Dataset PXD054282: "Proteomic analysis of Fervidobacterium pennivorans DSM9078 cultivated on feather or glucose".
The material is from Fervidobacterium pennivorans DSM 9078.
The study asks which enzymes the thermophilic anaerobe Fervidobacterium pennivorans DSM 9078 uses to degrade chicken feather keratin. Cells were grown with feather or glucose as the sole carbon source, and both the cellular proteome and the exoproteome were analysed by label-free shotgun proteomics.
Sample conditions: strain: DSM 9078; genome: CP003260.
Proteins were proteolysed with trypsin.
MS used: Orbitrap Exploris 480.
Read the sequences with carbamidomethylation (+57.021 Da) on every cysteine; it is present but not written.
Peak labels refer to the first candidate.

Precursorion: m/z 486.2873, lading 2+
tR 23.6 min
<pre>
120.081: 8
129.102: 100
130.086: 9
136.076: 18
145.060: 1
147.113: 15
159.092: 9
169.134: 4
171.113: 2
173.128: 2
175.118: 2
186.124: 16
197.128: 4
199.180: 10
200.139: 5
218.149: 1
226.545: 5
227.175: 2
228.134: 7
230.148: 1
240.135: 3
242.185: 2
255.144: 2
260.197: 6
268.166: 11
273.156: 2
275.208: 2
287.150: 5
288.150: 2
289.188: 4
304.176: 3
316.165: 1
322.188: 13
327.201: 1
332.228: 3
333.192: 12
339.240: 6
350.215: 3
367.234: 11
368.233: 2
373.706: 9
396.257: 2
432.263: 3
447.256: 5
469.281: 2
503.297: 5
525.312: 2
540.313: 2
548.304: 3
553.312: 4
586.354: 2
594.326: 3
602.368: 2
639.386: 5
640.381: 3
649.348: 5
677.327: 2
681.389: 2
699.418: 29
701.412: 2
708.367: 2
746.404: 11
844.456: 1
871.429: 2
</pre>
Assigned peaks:
ion	m/z
y1	147.113
y2	333.192
y3	432.263
y4	503.297
y5	602.368
y6	699.418
y6++	350.215
b2	145.060
b3	273.156
b5	469.281
b6	540.313
b7	639.386
y1-H2O	129.102
y1-NH3	130.086
y2-NH3	316.165
b3-H2O	255.144
PVA internal	268.166
PVAV internal	367.234
PVAVW internal	553.312
imm W	159.092
Interpretation: SGKPVAVWK, confident
Chemical formula: C46H74N12O11
Mass error: +0.0 ppm
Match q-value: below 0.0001
Protein: Urocanate hydratase (hutU, H9UEG2)
Position in protein: 78-86
Protein's organism: Fervidobacterium pennivorans
Termini: one end was not made by the enzyme